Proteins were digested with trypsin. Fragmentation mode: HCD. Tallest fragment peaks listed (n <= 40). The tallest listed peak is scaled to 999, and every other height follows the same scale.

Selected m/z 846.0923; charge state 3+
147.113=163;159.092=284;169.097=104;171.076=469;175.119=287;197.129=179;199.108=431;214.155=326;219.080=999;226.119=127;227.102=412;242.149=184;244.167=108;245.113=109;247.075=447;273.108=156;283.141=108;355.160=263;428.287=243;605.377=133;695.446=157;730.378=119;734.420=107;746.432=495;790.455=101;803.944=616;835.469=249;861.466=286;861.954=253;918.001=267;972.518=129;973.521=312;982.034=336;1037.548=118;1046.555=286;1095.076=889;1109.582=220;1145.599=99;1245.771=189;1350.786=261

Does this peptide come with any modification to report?
No, there is none to report.

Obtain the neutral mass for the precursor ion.
Applying (m/z − 1.00728) × 3 yields 2535.255 Da.

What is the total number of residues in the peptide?
Number of residues: 21.

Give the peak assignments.
y1 +R 175.119, y5 605.377, y6 +E 734.420, y7 +T 835.469, y8 +H 972.518, y9 +H 1109.582, y12 2+ +ILR 746.432, y13 2+ +D 803.944, y14 2+ +D 861.466, y15 2+ +L 918.001, y16 2+ +Q 982.034, y17 2+ +E 1046.555, y18 2+ +P 1095.076, y19 2+ +T 1145.599, b2 +DM 247.075, y16-NH3 2+ 973.521, y17-H2O 2+ 1037.548, a2 219.080, int TP 199.108, int QL-CO 214.155, int PE 227.102, int QL 242.149, int PEQ 355.160

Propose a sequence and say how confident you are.
DMTPEQLDDILRHHTEIVFAR (prob. 99%)

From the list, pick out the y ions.
y1, y5, y6, y7, y8, y9, y12, y13, y14, y15, y16, y17, y18 and y19.

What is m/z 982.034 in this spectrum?
m/z 982.034, ion y16 2+, the last 16 residues (QLDDILRHHTEIVFAR), charge 2+.

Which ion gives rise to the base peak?
The annotation at m/z 219.080 is a2, which stands for the first 2 residues (DM), charge 1+, minus CO.

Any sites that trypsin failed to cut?
n = 1; after R12.